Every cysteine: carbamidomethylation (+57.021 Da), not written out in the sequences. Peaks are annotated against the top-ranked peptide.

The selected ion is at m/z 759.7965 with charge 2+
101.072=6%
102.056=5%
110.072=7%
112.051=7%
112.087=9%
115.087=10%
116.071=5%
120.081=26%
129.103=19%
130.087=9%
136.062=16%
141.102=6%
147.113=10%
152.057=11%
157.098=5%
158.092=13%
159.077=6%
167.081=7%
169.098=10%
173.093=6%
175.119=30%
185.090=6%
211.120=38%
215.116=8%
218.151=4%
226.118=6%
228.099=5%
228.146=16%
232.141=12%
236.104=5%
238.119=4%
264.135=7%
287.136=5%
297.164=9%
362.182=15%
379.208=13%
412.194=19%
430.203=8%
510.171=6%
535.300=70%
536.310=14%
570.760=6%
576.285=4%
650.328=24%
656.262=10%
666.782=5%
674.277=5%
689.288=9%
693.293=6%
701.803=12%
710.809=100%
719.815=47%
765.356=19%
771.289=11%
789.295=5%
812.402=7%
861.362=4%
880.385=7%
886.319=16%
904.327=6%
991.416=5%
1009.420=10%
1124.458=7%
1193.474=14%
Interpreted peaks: 175.119 -> y1+ +R; 232.141 -> y2+ +G; 379.208 -> y3+ +F; 535.300 -> y5+ +GV; 650.328 -> y6+ +D; 765.356 -> y7+ +D; 880.385 -> y8+ +D; 1009.420 -> y9+ +E; 1124.458 -> y10+ +D; 228.146 -> b2+ +AR; 510.171 -> b4+ +S(ph)D; 158.092 -> y1-NH3+; 215.116 -> y2-NH3+; 362.182 -> y3-NH3+; 991.416 -> y9-H2O+; 1193.474 -> y11-H3PO4+; 211.120 -> b2-NH3+; 297.164 -> b3-H3PO4+; 412.194 -> b4-H3PO4+; 656.262 -> b6-H3PO4+; 771.289 -> b7-H3PO4+; 886.319 -> b8-H3PO4+; 710.809 -> prec-H3PO4++; 129.103 -> GV-CO internal; 157.098 -> GV internal; 102.056 -> immonium E; 112.087 -> immonium R-NH3; 120.081 -> immonium F
Top hit: ARS(ph)DEDDDGVFGR - secure, 99%
Mods: phosphorylation on S3; Elemental formula: C57H88N19O28P; Monoisotopic mass: 1517.5784 Da; Protein: C2H2-type domain-containing protein (NCU00073, Q7RX77); Protein's organism: Neurospora crassa; Stretches of unproven order: A1-R2, G9-V10

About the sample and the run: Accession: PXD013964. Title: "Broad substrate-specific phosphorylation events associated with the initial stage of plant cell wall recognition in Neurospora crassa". Sample source (organism): Neurospora crassa. Cleavage enzyme: trypsin. Instrument = Q Exactive.